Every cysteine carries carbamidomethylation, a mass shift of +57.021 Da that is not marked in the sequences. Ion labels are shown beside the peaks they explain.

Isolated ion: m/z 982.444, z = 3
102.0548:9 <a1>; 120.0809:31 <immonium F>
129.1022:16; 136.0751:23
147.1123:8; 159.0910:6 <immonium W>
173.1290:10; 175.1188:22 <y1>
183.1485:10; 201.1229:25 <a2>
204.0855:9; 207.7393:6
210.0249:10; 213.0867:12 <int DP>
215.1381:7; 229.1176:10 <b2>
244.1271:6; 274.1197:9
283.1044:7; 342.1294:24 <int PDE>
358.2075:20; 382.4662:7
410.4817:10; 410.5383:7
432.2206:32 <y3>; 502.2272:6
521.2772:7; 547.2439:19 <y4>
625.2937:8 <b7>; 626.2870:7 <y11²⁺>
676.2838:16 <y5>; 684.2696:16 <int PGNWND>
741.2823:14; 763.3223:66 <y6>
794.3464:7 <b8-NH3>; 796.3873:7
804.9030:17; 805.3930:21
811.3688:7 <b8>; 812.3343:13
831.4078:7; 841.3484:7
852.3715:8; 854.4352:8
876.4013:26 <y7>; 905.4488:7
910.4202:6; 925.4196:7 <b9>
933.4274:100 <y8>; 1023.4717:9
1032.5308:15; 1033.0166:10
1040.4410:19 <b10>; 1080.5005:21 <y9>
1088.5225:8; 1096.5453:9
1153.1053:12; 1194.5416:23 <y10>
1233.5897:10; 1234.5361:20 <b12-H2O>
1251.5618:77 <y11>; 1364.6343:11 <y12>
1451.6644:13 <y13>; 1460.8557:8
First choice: EVAGPGNWNDPDELSIGNFGLSEDQER
Confidence in the match: firm
Next best: n/a
PTMs: none | Theoretical neutral mass: 2944.3111 Da | Share of listed intensity explained: 63% | Cleavages seen: 17 of 26 | Source protein: Alpha-galactosidase (DPMN_107322, A0A9D4K6V2) | Stretches of unproven order: E1-V2, A3-N7, P11-L14, Q25-E26

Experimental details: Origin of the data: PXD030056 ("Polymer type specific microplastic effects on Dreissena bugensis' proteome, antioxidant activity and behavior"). The sample was obtained from Dreissena rostriformis bugensis. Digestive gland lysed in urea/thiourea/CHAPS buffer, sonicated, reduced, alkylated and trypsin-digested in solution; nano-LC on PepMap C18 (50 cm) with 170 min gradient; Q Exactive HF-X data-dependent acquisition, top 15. Experimental condition: material: digestive gland. Proteolysis was carried out with trypsin. Acquisition was done on Q Exactive HF-X.